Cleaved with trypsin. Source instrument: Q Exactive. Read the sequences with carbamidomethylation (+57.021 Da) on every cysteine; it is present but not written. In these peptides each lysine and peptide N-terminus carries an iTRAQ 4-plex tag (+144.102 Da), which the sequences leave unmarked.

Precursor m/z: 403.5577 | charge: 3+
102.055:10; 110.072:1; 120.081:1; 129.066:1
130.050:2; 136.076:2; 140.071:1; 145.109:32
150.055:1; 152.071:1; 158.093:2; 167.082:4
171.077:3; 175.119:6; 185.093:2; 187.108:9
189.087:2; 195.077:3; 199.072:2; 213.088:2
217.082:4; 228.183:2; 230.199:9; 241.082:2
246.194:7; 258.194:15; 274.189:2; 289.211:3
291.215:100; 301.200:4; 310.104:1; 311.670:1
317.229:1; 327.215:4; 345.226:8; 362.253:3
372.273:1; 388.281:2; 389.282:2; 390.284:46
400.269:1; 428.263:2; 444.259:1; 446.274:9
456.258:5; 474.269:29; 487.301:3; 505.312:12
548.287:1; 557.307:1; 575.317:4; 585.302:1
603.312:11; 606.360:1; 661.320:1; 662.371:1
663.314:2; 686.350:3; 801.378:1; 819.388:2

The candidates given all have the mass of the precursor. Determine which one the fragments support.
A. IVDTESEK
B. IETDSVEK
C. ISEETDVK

ISEETDVK, choice C. b and y ions matched to peaks: 2 for A, 4 for B and 9 for C.

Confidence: very strong
Matched peaks:
102.06: immonium E
145.11: tag ion
189.09: internal SE-CO
199.07: internal SE-H2O
217.08: internal SE
230.20: a1
258.19: b1
274.19: y1-NH3
291.22: y1
317.23: a2
327.22: b2-H2O
345.23: b2
372.27: y2-H2O
390.28: y2
446.27: a3
456.26: b3-H2O
474.27: b3
487.30: y3-H2O
505.31: y3
575.32: a4
585.30: b4-H2O
603.31: b4
606.36: y4
686.35: b5-H2O
801.38: b6-H2O
819.39: b6